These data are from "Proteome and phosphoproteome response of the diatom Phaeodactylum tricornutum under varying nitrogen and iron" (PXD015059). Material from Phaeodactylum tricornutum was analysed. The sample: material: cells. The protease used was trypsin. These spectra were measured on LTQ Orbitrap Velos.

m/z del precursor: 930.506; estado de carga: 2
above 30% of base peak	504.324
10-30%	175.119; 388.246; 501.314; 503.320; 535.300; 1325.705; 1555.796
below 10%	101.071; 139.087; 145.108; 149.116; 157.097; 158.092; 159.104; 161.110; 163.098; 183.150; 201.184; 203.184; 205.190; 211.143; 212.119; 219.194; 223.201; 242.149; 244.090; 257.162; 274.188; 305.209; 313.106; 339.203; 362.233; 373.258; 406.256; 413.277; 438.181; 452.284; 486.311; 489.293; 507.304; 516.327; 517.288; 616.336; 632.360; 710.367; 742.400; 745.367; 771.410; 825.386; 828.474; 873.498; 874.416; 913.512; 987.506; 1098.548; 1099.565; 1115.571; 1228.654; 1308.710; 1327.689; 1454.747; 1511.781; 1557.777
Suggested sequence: (itraq8)-TEPIQLEEDQVVR (99%)
Modifications: an iTRAQ 8-plex tag on the N-terminus | Intensity explained: 40% | Bonds covered: 11 of 12 | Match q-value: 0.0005 | Protein: Uncharacterized protein (PTTT1_LOCUS12423, A0A8J9SS20) | Taxon: Phaeodactylum tricornutum | Order not fixed by the main ion series: none
Annotated peaks: 101.071 (imm Q) | 158.092 (y1-NH3) | 175.119 (y1) | 257.162 (y2-NH3) | 274.188 (y2) | 339.203 (int. PIQ) | 373.258 (y3) | 406.256 (b1) | 452.284 (int. PIQL) | 501.314 (y4) | 507.304 (a2) | 517.288 (b2-H2O) | 535.300 (b2) | 616.336 (y5) | 632.360 (b3) | 710.367 (int. PIQLEE) | 873.498 (b5) | 874.416 (y7) | 987.506 (y8) | 1098.548 (y9-NH3) | 1115.571 (y9) | 1228.654 (y10) | 1325.705 (y11) | 1454.747 (y12)